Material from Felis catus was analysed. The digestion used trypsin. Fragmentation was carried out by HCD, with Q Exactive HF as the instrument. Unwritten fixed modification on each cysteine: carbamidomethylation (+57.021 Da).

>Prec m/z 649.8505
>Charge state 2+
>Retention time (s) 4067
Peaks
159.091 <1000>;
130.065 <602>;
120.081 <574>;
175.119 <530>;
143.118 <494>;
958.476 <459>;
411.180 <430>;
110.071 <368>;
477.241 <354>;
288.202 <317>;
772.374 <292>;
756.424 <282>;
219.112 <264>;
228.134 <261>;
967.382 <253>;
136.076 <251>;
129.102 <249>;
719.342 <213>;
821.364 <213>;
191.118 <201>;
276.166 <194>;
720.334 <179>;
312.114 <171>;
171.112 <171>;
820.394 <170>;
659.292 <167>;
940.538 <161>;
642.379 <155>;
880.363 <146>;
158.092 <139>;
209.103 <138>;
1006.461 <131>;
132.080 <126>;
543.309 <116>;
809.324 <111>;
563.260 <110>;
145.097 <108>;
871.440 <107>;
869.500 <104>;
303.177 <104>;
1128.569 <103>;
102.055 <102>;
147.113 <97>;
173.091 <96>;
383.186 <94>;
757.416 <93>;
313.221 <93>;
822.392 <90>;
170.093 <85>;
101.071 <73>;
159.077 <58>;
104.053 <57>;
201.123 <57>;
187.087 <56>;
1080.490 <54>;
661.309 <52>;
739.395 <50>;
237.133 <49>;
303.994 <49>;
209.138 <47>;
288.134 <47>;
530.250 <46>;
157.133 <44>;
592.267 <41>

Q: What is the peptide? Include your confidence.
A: GIGISVLEMSHR
How sure: 99%

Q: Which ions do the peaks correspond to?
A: 102.055 Imm-E, 104.053 Imm-M, 110.071 Imm-H, 143.118 a2, 158.092 y1-17, 171.112 b2, 175.119 y1, 228.134 b3, 530.250 y4, 659.292 y5, 772.374 y6, 871.440 y7, 958.476 y8, 1128.569 y10